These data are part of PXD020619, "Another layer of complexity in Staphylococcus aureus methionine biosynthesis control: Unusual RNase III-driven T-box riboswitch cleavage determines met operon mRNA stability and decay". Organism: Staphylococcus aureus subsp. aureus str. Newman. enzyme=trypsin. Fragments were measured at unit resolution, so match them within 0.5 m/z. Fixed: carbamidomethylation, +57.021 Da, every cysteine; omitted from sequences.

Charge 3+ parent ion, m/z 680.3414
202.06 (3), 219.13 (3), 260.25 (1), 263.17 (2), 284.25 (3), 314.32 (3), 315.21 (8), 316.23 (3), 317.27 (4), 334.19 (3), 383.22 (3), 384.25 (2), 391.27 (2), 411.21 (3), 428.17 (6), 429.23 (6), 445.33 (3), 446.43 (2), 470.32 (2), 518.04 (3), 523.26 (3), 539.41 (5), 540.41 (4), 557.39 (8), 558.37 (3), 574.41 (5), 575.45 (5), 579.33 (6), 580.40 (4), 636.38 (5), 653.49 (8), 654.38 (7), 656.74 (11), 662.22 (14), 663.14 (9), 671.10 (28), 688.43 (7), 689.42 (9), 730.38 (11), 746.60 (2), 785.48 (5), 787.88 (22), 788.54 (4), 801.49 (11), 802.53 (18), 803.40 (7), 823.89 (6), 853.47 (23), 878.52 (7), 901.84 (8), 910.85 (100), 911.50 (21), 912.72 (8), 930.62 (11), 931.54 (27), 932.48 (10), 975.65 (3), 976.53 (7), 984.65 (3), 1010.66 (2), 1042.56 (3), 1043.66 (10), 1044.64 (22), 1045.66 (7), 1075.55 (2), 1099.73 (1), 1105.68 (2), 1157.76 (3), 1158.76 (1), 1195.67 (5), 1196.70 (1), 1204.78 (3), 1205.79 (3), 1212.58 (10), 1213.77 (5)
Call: AFDMDVLYTGPNR[+10.0083]K[+8.0142]EEK[+8.0142]
Match probability: 85%
Modified residues: a heavy SILAC label on R13, a heavy SILAC label on K14 and a heavy SILAC label on K17
Error: -0.8 ppm
Explained intensity: 32%
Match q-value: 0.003
Source protein: Putative 2-hydroxyacid dehydrogenase SAV2305 (SAV2305, Q99RW8)
Protein positions: 166-182
Species: Staphylococcus aureus
Precursor neutral mass: 2038.002 Da
Peak identities: 219.13 [b2] | 284.25 [y2] | 334.19 [b3] | 557.39 [b10^2+] | 656.74 [y16^3+] | 730.38 [y12^2+] | 787.88 [y13^2+] | 853.47 [y14^2+] | 878.52 [b15^2+] | 910.85 [y15^2+] | 984.65 [y16^2+]